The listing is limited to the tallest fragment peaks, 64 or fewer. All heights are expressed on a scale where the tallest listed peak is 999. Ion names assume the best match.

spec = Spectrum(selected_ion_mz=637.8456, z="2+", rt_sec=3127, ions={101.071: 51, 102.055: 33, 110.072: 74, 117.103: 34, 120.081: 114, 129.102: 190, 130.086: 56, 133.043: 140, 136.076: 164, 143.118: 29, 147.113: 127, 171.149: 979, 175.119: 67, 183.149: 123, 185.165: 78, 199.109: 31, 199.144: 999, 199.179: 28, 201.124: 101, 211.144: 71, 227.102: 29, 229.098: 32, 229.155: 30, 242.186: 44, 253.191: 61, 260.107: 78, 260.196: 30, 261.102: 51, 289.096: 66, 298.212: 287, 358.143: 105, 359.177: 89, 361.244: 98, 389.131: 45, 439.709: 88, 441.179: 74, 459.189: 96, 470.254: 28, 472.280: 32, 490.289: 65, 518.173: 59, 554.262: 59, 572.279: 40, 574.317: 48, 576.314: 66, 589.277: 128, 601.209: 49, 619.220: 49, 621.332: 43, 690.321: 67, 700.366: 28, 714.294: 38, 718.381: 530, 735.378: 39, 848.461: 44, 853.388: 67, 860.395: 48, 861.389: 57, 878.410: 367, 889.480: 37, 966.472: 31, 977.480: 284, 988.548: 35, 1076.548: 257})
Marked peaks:
ion	m/z
y_1	147.113
y_2	260.196
y_3	361.244
y_4	490.289
y_5	621.332
y_6	718.381
y_7	878.410
y_7++	439.709
y_8	977.480
y_9	1076.548
b_2	199.144
b_3	298.212
y_1-H2O	129.102
y_1-NH3	130.086
y_2-H2O	242.186
y_4-H2O	472.280
y_6-H2O	700.366
y_7-H2O	860.395
y_7-NH3	861.389
a_2	171.149
internal VC(cam)	260.107
internal PME	358.143
internal VVC(cam)	359.177
internal C(cam)PM	389.131
internal PMET	459.189
internal C(cam)PME	518.173
imm E	102.055
imm C(cam)	133.043
Shortlist:
1. VVVVC(cam)PMETIK	99%
Mods: carbamidomethylation on C5 | Chemical formula: C56H99N13O16S2 | Calculated mass: 1273.6774 Da | Error: -0.6 ppm | Intensity explained: 71% | Cleavages seen: 9 of 10 | Protein match: Tricarboxylate transport protein, mitochondrial (SLC25A1, P53007) | Location: 137-147 | Taxon: Homo sapiens

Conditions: The sample is from Homo sapiens. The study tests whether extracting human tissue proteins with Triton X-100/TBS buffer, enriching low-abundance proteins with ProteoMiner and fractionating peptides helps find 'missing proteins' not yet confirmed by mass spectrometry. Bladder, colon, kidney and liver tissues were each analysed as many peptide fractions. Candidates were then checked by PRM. The sample: material: liver tissue; method: LC-MS/MS, Q Exactive HF. MS2 fragmentation method: HCD.